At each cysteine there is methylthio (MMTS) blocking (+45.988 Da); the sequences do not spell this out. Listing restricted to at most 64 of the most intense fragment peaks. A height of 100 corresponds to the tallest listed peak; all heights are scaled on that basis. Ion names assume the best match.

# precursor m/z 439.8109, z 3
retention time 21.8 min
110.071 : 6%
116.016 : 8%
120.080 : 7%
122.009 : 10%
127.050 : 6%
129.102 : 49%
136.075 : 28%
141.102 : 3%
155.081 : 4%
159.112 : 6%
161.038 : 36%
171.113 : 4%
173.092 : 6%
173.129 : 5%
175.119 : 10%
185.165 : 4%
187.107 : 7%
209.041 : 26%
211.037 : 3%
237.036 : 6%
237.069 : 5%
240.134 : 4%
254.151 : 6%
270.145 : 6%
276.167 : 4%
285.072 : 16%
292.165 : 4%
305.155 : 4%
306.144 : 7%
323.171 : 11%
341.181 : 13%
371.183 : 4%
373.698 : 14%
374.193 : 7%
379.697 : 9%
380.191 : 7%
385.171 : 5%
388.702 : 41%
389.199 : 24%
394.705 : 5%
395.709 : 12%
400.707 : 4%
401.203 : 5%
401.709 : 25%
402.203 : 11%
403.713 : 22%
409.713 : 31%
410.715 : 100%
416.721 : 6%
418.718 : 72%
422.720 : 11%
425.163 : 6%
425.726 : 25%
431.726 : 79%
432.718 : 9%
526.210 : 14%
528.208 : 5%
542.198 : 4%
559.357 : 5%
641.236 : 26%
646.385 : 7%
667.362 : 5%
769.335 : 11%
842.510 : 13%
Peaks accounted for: {"y_1 +R": 175.119, "y_2 +T": 276.167, "y_3 +C": 425.163, "y_4 +T": 526.210, "y_5 +D": 641.236, "y_6 +K": 769.335, "y_6^2": 385.171, "b_2 +SC": 237.036, "a_2": 209.041, "imm. Y": 136.075}
Shortlist:
* SCCYKDTCTR (90%)
Modified residues: only the fixed ones | Molecular formula: C48H80N14O17S6 | Precursor mass error: -3.1 ppm | Explained intensity: 14% | Bonds covered: 7 of 9 | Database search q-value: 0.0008 | Protein: LINE-1 retrotransposable element ORF2 protein (O00370) | Protein's organism: Homo sapiens | Neutral mass: 1316.411 Da | Order taken from the database: S1-C2, C3-Y4

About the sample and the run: The sample was taken from Homo sapiens. Conditions of this sample: material: purified full-length ORF2p protein; treatment: BS3 cross-linker. Protease: trypsin. Spectra were acquired by HCD fragmentation; the instrument was Orbitrap Exploris 480.